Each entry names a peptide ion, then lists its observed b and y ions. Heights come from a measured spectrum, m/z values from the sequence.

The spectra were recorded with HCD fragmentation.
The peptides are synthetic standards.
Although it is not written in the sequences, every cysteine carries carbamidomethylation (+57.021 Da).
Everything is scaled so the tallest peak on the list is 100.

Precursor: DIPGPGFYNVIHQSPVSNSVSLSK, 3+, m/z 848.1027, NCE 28
147.113 26 y1
229.118 47 b2
234.145 30 y2
326.171 21 b3
509.282 23 y10 2+
685.357 42 y13 2+
821.436 18 y8
929.987 59 y17 2+
1017.557 100 y10
1032.031 35 y19 2+
1080.558 56 y20 2+
1104.589 63 y11
1109.069 75 y21 2+

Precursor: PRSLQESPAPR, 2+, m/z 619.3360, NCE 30
175.119 22 y1
254.161 32 b2
272.172 9 y2
440.262 8 y4
448.235 33 b8 2+
527.294 100 y5
570.810 21 y10 2+
656.336 19 y6
711.378 71 b6
784.395 20 y7
798.410 19 b7
897.479 9 y8
966.500 50 b9
984.511 72 y9

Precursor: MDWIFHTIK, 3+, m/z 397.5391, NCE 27
147.113 29 y1
247.075 17 b2
249.655 6 y4 2+
260.197 8 y2
323.190 6 y5 2+
361.245 31 y3
379.732 12 y6 2+
433.154 5 b3
472.771 17 y7 2+
498.303 32 y4
530.285 26 y8 2+
546.238 1 b4
645.372 100 y5
758.456 83 y6
944.535 1 y7

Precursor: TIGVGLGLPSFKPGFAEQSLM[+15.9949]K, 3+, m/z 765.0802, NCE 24
147.113 1 y1
215.139 37 b2
272.160 32 b3
294.148 3 y2
371.229 18 b4
428.250 6 b5
494.264 2 y4
541.334 7 b6
562.276 6 y10 2+
598.356 4 b7
622.323 2 y5
626.324 3 y11 2+
699.858 2 y12 2+
711.440 7 b8
743.374 2 y13 2+
791.900 100 y14 2+
822.403 2 y7
848.442 13 y15 2+
876.953 65 y16 2+
933.495 16 y17 2+
962.006 81 y18 2+
1011.540 7 y19 2+
1040.051 90 y20 2+
1123.545 14 y10
1582.793 3 y14

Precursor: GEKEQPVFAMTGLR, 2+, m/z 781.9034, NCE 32
175.119 9 y1
187.071 2 b2
315.166 5 b3
444.209 14 b4
446.272 2 y4
572.267 13 b5
577.313 4 y5
648.350 7 y6
688.871 11 y12 2+
795.418 10 y7
894.487 6 y8
991.539 100 y9
1119.598 23 y10
1248.641 17 y11

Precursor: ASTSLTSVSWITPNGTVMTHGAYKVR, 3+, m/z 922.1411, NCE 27
175.119 15 y1
347.156 4 b4
460.240 6 b5
648.320 4 b7
693.404 12 y6
717.370 5 y13 2+
765.896 92 y14 2+
816.420 82 y15 2+
830.463 10 y7
872.962 39 y16 2+
931.511 8 y8
966.001 39 y17 2+
1009.517 100 y18 2+
1059.052 28 y19 2+
1102.568 27 y20 2+
1153.092 50 y21 2+
1161.620 7 y10
1209.634 7 y22 2+
1319.689 5 y12
1530.785 41 y14
1631.832 13 y15

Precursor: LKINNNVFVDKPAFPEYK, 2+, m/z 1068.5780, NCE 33
147.113 15 y1
242.186 21 b2
310.176 47 y2
355.270 12 b3
469.313 5 b4
536.271 100 y4
583.356 5 b5
683.340 21 y5
697.399 5 b6
754.377 5 y6
796.468 12 b7
851.430 64 y7
891.446 7 y15 2+
943.536 10 b8
947.989 6 y16 2+
979.525 31 y8
995.525 6 b17 2+
1012.036 5 y17 2+
1042.604 10 b9
1094.552 20 y9
1157.631 12 b10
1193.620 14 y10
1285.726 6 b11
1340.688 39 y11
1439.757 9 y12
1453.816 3 b13
1553.800 6 y13
1600.885 10 b14
1781.886 4 y15

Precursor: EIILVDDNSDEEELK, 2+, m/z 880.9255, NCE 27
147.113 3 y1
243.134 50 b2
260.197 5 y2
356.218 53 b3
389.239 4 y3
469.302 25 b4
518.282 5 y4
568.370 7 b5
646.778 5 y11 2+
647.325 7 y5
683.397 1 b6
703.320 5 y12 2+
759.862 8 y13 2+
762.352 4 y6
816.404 1 y14 2+
849.384 8 y7
963.427 12 y8
1078.453 19 y9
1193.480 100 y10
1292.549 74 y11
1405.633 46 y12
1518.717 10 y13

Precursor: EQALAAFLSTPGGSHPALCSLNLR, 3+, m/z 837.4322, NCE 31
175.119 7 y1
258.108 23 b2
288.203 2 y2
329.146 38 b3
402.246 3 y3
442.230 9 b4
513.267 8 b5
522.287 2 y9 2+
584.304 7 b6
590.816 4 y10 2+
602.362 4 y5
634.332 2 y11 2+
662.843 3 y12 2+
691.354 4 y13 2+
739.880 100 y14 2+
762.393 6 y6
790.404 23 y15 2+
833.920 47 y16 2+
844.456 3 b8
875.477 4 y7
890.462 41 y17 2+
931.488 2 b9
946.514 6 y8
963.996 40 y18 2+
999.515 40 y19 2+
1035.033 33 y20 2+
1043.567 51 y9
1091.576 9 y21 2+
1127.094 9 y22 2+
1180.625 6 y10
1267.658 2 y11
1324.679 3 y12
1381.700 4 y13
1478.753 30 y14
1579.801 2 y15
1666.833 4 y16

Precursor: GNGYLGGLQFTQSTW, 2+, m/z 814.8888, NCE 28
172.072 4 b2
205.097 100 y1
229.093 10 b3
306.145 35 y2
392.156 7 b4
393.177 8 y3
505.241 9 b5
521.235 6 y4
622.283 5 y5
732.367 14 b8
860.426 6 b9
897.410 7 y7
1007.495 5 b10
1108.542 4 b11
1124.537 7 y10
1236.601 4 b12

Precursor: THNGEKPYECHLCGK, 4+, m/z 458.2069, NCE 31
147.113 17 y1
204.134 21 y2
239.114 67 b2
307.658 8 y5 2+
353.157 9 b3
364.165 41 y3
382.688 2 b7 2+
387.673 19 y6 2+
388.504 54 y9 3+
410.178 12 b4
431.202 3 y10 3+
451.860 5 b11 3+
452.194 9 y7 2+
464.220 3 b8 2+
477.249 28 y4
489.554 3 b12 3+
493.224 21 y12 3+
528.741 4 b9 2+
531.238 36 y13 3+
533.726 37 y8 2+
539.221 30 b5
576.924 13 y14 3+
582.252 100 y9 2+
608.756 4 b10 2+
614.308 13 y5
646.300 7 y10 2+
667.316 6 b6
677.286 7 b11 2+
710.821 2 y11 2+
739.332 5 y12 2+
774.339 12 y6
796.353 3 y13 2+
903.381 18 y7
1066.444 11 y8
1163.497 5 y9

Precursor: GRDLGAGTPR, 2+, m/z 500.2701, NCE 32
175.119 100 y1
214.130 30 b2
272.172 35 y2
329.157 32 b3
430.241 33 y4
501.278 25 y5
558.299 70 y6
570.299 20 b6
627.321 15 b7
671.383 71 y7
728.369 68 b8
786.410 82 y8
825.421 12 b9

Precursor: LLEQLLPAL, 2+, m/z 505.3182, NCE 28
132.102 34 y1
203.139 8 y2
227.175 11 b2
300.192 100 y3
413.276 14 y4
484.277 24 b4
597.361 48 b5
710.445 35 b6